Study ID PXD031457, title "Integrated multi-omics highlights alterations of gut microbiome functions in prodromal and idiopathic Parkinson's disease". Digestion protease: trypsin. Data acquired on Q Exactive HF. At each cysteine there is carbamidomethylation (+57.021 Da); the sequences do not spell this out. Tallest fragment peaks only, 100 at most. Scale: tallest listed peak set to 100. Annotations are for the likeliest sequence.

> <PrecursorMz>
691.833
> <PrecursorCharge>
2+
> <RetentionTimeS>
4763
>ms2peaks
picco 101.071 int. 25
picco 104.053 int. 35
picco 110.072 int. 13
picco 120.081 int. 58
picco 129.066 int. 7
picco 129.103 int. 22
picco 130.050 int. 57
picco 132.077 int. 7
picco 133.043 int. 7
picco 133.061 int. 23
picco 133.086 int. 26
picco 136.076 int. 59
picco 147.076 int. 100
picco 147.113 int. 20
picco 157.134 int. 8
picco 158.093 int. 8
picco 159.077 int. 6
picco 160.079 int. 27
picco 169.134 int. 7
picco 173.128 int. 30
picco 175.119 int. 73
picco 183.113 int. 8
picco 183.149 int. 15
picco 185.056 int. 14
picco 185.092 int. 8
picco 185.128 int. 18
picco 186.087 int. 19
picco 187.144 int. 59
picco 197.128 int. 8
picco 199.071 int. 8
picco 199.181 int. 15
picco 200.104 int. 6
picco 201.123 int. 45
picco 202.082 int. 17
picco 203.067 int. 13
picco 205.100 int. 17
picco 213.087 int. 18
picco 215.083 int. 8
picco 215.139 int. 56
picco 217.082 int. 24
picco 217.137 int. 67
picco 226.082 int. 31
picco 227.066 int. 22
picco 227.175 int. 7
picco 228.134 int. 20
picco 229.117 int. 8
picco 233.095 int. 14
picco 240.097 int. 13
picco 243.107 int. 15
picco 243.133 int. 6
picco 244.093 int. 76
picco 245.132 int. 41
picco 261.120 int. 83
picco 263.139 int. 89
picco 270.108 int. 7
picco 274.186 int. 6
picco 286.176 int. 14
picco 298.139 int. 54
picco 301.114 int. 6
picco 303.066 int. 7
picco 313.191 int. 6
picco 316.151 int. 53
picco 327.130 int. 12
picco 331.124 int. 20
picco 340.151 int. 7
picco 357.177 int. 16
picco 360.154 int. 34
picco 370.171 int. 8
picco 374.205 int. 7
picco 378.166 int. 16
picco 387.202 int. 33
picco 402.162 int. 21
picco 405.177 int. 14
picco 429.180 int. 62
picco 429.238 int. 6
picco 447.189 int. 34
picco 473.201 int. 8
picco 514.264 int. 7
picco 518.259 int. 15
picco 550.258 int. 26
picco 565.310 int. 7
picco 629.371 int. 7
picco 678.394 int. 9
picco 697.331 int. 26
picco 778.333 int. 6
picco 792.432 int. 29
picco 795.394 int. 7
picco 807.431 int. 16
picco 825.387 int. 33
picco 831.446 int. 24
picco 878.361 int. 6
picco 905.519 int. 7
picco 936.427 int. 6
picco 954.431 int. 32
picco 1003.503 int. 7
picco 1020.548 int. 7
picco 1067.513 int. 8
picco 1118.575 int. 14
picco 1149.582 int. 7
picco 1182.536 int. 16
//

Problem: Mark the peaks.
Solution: 175.119 -> y1, 136.076 -> Imm-Y, 120.081 -> Imm-F, 298.139 -> b3-H2O, 316.151 -> b3, 201.123 -> b2, 825.387 -> y6, 387.202 -> y3, 954.431 -> y7, 173.128 -> a2, 697.331 -> y5, 550.258 -> y4, 101.071 -> Imm-Q, 1182.536 -> y9, 518.259 -> int. LEQF, 405.177 -> int. EQF, 158.093 -> y1-NH3, 183.113 -> b2-H2O, 370.171 -> y3-NH3, 1067.513 -> y8, 429.238 -> b4, 936.427 -> y7-H2O

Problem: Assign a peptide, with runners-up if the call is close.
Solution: LSDLEQFYPDR (99%)

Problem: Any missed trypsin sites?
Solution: Count: 0.

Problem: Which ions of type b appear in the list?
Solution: b2, b3 and b4.

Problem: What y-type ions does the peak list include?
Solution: y1, y3, y4, y5, y6, y7, y8 and y9.